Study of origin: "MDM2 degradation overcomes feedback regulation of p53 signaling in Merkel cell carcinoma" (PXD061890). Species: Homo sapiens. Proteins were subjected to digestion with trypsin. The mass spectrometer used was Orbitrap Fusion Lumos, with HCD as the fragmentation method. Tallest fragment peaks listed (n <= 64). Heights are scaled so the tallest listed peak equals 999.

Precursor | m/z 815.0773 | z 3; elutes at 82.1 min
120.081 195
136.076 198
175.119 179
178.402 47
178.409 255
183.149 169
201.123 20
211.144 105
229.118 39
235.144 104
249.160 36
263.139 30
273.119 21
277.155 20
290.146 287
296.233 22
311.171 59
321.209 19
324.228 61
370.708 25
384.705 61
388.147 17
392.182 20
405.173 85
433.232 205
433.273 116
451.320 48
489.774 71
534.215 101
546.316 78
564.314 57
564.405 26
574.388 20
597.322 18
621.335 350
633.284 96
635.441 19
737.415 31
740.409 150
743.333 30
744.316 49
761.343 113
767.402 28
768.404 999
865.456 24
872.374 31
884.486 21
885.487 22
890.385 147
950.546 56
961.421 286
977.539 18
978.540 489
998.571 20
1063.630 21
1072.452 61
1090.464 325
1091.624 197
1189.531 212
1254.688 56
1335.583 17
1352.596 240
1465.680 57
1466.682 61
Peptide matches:
1) [TMTpro]-QMGFPLIYVEAEQVEDDR | 0.99
Modified residues: a TMTpro tag on the N-terminus
Monoisotopic mass: 2442.2062 Da
Bonds covered: 17 of 17
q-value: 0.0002
Matched peaks:
  120.081 Imm-F
  136.076 Imm-Y
  175.119 y1
  183.149 int(PL-CO)
  201.123 int(VE-CO)
  211.144 int(PL)
  229.118 int(VE)
  235.144 int(YV-CO)
  249.160 int(IY-CO)
  263.139 int(YV)
  273.119 y2-NH3
  277.155 int(IY)
  290.146 y2
  324.228 int(PLI)
  388.147 y3-NH3
  392.182 int(YVE)
  405.173 y3
  433.273 b1
  534.215 y4
  564.314 b2
  621.335 b3
  633.284 y5
  740.409 a4
  743.333 y6-H2O
  744.316 y6-NH3
  761.343 y6
  768.404 b4
  865.456 b5
  872.374 y7-H2O
  890.385 y7
  950.546 a6
  961.421 y8
  978.540 b6
  1063.630 a7
  1072.452 y9-H2O
  1090.464 y9
  1091.624 b7
  1189.531 y10
  1254.688 b8
  1352.596 y11
  1465.680 y12
  1466.682 y12 iso1